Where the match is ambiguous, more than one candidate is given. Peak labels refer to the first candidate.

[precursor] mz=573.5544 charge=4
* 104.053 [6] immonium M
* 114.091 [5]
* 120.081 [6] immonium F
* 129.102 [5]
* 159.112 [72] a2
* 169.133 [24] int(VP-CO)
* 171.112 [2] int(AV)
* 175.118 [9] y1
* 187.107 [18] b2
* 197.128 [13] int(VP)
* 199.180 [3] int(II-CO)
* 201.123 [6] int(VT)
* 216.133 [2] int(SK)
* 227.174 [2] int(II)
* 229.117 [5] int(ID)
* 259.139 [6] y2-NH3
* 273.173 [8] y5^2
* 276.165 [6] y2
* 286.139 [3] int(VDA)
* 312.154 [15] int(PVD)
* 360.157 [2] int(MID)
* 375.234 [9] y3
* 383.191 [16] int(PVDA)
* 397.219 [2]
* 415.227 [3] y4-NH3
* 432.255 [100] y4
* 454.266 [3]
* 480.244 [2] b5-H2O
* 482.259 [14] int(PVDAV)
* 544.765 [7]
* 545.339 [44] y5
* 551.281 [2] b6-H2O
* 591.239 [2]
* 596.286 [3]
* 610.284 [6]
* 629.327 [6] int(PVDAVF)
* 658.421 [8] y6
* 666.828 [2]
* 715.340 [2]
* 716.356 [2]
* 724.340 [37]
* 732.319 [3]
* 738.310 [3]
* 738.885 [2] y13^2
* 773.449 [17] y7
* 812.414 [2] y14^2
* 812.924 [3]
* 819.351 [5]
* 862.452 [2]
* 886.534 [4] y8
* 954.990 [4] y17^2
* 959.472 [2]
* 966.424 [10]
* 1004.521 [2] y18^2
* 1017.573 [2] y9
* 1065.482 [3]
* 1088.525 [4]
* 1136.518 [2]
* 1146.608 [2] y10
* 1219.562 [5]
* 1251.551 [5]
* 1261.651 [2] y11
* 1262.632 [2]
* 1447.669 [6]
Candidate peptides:
1. SVPVDAVFSKDEMIDIIGVTR [0.99]
Molecular formula: C101H167N25O33S
Theoretical neutral mass: 2290.1879 Da
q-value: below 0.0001
From protein: Ribosomal protein L3 (AXG93_461s1200, A0A176VDP4)

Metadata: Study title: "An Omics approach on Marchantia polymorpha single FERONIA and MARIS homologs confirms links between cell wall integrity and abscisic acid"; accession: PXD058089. The sample was taken from Marchantia polymorpha. Thalli with rhizoids ground, urea/DTT extraction, chloroform-methanol precipitation, trypsin digest; pooled library SCX StageTip fractionation; EASY-nLC 1200 C18 nanoLC, Q Exactive Plus, data-dependent Top15 HCD. Recorded for this sample: run type: fraction series; material: thallus with rhizoids; pooled conditions: Tak-1, Tak-2, Mpfer-1, Mpmri-1; extract: strong cation exchange fractionation; fraction: SCX fraction 8. The proteins were cleaved with trypsin. Spectra were acquired by HCD fragmentation; the instrument was Q Exactive Plus.